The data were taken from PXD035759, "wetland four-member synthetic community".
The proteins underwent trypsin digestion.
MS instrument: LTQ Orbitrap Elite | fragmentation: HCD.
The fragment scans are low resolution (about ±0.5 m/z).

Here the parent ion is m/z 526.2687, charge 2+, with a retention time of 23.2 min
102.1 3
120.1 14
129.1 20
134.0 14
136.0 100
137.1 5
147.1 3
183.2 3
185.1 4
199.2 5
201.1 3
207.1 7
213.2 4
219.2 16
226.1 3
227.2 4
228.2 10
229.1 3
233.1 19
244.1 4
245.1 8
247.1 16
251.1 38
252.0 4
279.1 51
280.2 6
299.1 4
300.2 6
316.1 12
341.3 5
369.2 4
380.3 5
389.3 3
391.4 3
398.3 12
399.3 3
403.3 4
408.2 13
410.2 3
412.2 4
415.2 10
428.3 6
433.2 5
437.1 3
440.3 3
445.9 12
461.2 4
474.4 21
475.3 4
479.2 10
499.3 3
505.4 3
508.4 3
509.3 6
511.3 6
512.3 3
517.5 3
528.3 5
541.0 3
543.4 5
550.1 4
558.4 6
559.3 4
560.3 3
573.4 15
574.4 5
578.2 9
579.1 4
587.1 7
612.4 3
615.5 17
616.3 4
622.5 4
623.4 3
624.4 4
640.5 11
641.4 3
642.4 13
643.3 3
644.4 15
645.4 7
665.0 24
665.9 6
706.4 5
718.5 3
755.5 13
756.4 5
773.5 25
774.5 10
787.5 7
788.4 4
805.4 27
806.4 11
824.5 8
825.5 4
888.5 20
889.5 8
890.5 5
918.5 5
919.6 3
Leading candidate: YDEAVKVID (0.99)
Calculated monoisotopic mass: 1050.5233 Da
Precursor error: -0.5 ppm
Explained intensity: 39%
Cleavages seen: 8 of 8
Observed mass: 1050.523 Da
Specificity: one end was not made by the enzyme
Order not fixed by the main ion series: none
Peak labels:
279.1	b2
251.1	a2
805.4	b7
773.5	y7
474.4	y4
888.5	y8
247.1	y2
644.4	y6
573.4	y5
134.0	y1
408.2	b3
806.4	b7+i
774.5	y7+i
479.2	b4
578.2	b5
889.5	y8+i
645.4	y6+i
787.5	b7-H2O
706.4	b6
574.4	y5+i
918.5	b8
475.3	y4+i
579.1	b5+i
461.2	b4-H2O
919.6	b8+i